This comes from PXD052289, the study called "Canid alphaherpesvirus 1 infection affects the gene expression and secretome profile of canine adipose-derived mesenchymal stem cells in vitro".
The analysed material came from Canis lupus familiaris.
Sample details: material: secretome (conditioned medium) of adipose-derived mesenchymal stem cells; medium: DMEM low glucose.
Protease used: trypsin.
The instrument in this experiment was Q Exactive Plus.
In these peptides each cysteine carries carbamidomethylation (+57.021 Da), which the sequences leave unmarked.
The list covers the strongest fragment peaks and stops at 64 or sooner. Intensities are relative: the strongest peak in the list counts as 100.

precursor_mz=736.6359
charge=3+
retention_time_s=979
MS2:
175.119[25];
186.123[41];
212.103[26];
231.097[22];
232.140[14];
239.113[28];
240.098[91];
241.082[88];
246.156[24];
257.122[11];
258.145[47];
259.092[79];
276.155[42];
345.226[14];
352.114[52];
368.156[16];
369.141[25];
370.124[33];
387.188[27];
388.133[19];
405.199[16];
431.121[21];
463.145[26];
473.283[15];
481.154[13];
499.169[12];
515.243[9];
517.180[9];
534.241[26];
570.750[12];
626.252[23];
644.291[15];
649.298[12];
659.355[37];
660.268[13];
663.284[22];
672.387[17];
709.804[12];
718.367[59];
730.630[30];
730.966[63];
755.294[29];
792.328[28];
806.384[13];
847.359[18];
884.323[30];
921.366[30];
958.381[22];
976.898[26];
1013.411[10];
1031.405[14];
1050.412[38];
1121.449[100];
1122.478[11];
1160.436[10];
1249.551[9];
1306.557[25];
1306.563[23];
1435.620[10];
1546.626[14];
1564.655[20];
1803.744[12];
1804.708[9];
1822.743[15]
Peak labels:
276.155 y2 +EK
405.199 y3 +E
534.241 y4 +E
663.284 y5 +E
792.328 y6 +E
921.366 y7 +E
1050.412 y8 +E
1121.449 y9 +A
1249.551 y10 +K
1306.563 y11 +G
1435.620 y12 +E
1564.655 y13 +E
847.359 y14 2+ +E
1822.743 y15 +E
257.122 b2 +QQ
1031.405 b17 2+
258.145 y2-H2O
387.188 y3-H2O
709.804 y12-NH3 2+
1546.626 y13-H2O
1804.708 y15-H2O
239.113 b2-H2O
240.098 b2-NH3
368.156 b3-H2O
369.141 b3-NH3
626.252 b5-H2O
755.294 b6-H2O
884.323 b7-H2O
570.750 b10-H2O 2+
730.630 precursor-H2O 3+
730.966 precursor-NH3 3+
186.123 GK internal
231.097 EE-CO internal
241.082 EE-H2O internal
259.092 EE internal
370.124 EEE-H2O internal
388.133 EEE internal
517.180 EEEE internal
Suggested sequence: QQEEEEEGKAEEEEEEEK (prob. 99%)
Calculated mass: 2206.8873 Da
Explained intensity: 69%